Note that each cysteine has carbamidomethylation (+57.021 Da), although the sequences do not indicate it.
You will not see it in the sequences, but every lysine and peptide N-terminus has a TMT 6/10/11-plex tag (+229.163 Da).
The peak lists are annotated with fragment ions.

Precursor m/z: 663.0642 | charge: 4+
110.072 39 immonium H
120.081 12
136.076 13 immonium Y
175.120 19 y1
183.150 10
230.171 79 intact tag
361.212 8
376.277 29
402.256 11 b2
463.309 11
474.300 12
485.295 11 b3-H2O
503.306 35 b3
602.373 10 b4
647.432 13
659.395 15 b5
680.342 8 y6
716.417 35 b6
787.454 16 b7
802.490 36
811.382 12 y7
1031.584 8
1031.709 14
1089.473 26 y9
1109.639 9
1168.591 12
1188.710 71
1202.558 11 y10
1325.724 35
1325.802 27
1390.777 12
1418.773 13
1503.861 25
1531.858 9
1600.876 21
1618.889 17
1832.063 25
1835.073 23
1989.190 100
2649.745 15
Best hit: TATVGGAMM[Oxidation]GSTHIYDMSTVMSR
Estimated probability: 0.50
Lower-ranked matches: TATVGGAM[Oxidation]MGSTHIYDMSTVMSR (0.45)
From protein: Splicing factor 3B subunit 2 (SF3B2, Q13435)
Organism: Homo sapiens
Measured neutral mass: 2648.228 Da

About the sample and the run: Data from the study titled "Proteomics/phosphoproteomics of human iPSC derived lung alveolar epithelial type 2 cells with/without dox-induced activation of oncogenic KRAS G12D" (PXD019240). The material is from Homo sapiens. Protease: trypsin. Data were collected on Q Exactive HF-X. The peak lists were processed by MaxQuant, which moves fragments of known charge to their 1+ m/z.